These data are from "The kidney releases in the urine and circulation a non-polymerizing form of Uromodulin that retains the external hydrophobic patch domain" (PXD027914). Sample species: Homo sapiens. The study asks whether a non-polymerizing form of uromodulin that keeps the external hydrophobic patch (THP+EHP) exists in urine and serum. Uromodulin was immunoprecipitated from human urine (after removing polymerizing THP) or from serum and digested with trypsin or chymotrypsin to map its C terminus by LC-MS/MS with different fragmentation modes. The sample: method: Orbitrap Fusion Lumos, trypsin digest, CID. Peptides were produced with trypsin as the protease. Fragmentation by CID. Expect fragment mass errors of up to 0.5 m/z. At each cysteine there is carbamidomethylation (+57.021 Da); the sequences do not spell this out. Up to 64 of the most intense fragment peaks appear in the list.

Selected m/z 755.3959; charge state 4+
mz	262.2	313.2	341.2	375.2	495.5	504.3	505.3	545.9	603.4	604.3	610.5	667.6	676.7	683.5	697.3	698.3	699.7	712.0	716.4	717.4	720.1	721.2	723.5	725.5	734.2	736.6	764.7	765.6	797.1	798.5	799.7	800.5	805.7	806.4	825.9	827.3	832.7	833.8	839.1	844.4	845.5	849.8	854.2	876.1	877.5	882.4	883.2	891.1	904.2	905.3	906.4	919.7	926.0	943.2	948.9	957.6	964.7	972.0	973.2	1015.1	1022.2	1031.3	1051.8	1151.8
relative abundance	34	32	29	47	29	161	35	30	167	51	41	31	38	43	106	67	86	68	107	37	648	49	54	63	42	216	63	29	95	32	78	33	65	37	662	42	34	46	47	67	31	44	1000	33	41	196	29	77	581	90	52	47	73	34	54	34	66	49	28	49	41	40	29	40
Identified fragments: 262.2 y2; 375.2 y3; 504.3 y4; 603.4 y5; 716.4 y6; 844.4 y7; 957.6 y8; 798.5 y14 2+; 891.1 y16 2+; 964.7 y17 2+; 1015.1 y18 2+; 712.0 b14 2+; 877.5 b17 2+; 1151.8 b22 2+; 882.4 y16-NH3 2+ or y16-H2O 2+; 505.3 y4 13C; 717.4 y6 13C; 845.5 y7 13C
Sequences that fit: {"VVHAVEVALATFNAESN[Deamidated]GSYLQLVEISR as its M+1 isotope": "85%"}
Modifications: deamidation on N17
Explained intensity: 20%
Cleavages seen: 12 of 27
Protein match: Alpha-2-HS-glycoprotein (AHSG, P12763)
Organism: Bos taurus